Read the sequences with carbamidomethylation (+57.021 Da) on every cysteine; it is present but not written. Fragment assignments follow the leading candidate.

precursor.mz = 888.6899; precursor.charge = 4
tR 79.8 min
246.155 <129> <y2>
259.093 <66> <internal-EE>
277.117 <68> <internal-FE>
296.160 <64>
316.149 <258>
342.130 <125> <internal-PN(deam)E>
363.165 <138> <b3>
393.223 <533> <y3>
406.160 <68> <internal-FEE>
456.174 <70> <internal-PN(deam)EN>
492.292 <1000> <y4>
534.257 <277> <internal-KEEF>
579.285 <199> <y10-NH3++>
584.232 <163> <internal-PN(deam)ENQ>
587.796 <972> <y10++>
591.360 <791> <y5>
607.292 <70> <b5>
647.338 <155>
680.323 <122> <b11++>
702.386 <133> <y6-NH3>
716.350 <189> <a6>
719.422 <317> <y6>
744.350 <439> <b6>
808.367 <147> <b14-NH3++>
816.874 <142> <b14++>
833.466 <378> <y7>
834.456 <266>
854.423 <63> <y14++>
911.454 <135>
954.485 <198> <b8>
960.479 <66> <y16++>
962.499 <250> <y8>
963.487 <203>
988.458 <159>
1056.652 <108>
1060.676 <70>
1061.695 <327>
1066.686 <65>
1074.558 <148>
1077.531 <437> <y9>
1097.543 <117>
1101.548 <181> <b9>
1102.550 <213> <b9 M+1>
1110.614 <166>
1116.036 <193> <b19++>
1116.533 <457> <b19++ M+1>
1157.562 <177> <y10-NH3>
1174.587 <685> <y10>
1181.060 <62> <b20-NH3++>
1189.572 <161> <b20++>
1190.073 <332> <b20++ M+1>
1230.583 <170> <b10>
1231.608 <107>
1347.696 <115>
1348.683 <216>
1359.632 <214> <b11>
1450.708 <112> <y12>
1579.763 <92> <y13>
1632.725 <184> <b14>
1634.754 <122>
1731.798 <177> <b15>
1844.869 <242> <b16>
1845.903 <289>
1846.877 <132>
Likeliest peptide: FSQMLHPIFEEASDVIKEEFPN(deam)ENQVVFAR (confidence 0.60) / FSQMLHPIFEEASDVIKEEFPNEN(deam)QVVFAR (confidence 0.35)
The peaks do not settle the modification site.
Protein match: Endoplasmic reticulum resident protein 44 (ERP44, Q9BS26)
Protein's organism: Homo sapiens
Measured neutral mass: 3550.730 Da

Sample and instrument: The biological source of the sample is Homo sapiens. Digest: trypsin. Fragmentation technique: HCD.